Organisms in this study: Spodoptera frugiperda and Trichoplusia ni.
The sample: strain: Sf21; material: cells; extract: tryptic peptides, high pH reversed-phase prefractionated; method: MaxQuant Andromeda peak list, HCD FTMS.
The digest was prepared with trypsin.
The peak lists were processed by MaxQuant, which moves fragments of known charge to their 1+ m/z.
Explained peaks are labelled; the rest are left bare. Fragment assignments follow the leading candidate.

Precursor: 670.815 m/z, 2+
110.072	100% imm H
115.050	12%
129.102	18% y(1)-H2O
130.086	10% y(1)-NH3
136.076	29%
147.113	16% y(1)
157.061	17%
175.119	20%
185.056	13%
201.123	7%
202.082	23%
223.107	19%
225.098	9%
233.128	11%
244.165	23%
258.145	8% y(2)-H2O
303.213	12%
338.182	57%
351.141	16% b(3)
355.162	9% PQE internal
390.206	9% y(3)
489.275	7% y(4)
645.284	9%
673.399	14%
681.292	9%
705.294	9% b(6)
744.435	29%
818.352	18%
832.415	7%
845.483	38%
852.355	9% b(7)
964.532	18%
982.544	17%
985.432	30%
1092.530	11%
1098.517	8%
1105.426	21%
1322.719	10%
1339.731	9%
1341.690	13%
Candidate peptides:
* [+27.9949]-GQHPQEFVNEK: weak, 60%